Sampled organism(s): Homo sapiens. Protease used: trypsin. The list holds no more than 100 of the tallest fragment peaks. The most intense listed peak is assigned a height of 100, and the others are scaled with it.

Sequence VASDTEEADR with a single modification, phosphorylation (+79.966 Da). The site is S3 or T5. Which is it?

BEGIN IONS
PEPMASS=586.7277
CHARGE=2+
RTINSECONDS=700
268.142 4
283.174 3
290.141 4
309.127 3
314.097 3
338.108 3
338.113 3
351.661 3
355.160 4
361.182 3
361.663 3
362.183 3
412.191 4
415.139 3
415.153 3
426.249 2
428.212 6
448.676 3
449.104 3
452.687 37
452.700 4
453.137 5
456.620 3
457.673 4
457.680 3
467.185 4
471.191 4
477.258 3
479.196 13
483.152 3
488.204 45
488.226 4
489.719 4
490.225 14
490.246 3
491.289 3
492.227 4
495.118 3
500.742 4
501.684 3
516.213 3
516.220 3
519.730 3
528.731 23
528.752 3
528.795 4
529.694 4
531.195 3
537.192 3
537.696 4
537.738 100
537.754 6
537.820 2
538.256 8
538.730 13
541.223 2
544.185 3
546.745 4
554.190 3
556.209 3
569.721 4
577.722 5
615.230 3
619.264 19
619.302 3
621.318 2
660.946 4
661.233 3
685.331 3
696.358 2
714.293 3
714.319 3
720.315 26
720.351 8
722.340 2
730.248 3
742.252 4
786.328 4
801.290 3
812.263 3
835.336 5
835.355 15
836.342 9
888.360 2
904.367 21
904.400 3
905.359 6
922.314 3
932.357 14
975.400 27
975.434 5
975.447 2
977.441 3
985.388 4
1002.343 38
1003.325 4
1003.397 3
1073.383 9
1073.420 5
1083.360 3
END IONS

Assigned site S3: VAS[+79.9663]DTEEADR. The assignment to S3 agrees with b4 at 453.137, y6 at 720.315 and y7 at 835.336, while the assignment to T5 does not.

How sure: 99%
Peak labels:
290.141  y2
338.113  b3
351.661  y6-H2O²⁺
355.160  b4-H3PO4
361.182  y3
452.687  y8-H3PO4²⁺
453.137  b4
488.204  y9-H3PO4²⁺
490.225  y4
501.684  y8²⁺
537.192  y9²⁺
537.696  y9²⁺ 13C
537.738  parent-H3PO4²⁺
554.190  b5
577.722  parent-H2O²⁺
619.264  y5
714.293  b7-H3PO4
720.315  y6
812.263  b7
835.336  y7
904.367  y8-H3PO4
975.400  y9-H3PO4
1002.343  y8
1073.383  y9